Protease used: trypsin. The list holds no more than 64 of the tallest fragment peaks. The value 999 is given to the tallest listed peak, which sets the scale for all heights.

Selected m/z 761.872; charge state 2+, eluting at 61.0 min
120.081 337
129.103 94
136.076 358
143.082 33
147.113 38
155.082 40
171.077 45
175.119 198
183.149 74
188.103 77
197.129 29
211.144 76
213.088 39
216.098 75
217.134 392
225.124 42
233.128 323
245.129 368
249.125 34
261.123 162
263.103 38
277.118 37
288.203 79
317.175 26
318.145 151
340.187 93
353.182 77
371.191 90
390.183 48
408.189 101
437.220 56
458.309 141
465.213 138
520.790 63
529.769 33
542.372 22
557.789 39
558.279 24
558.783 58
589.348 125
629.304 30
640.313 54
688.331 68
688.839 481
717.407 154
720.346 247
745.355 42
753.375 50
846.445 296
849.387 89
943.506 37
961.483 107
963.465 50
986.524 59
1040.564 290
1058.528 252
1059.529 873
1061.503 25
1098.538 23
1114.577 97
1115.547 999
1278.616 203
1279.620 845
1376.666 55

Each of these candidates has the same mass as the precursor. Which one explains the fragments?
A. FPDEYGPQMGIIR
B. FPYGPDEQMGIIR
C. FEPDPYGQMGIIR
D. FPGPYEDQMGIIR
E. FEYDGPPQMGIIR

Chosen: B (FPYGPDEQMGIIR). Ion matches (b and y): 8 for A, 16 for B, 7 for C, 9 for D and 7 for E.

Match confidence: firm, 99%
Peak labels:
120.081  imm. F
136.076  imm. Y
155.082  internal GP
175.119  y_1
213.088  internal PD
217.134  a_2
233.128  internal PY-28
245.129  b_2
261.123  internal PY
288.203  y_2
318.145  internal PYG
390.183  b_3-18
408.189  b_3
437.220  a_4
458.309  y_4
465.213  b_4
529.769  y_9(2+)
558.279  y_10(2+)
589.348  y_5
688.331  y_12(2+)
717.407  y_6
846.445  y_7
961.483  y_8
1058.528  y_9
1115.547  y_10
1278.616  y_11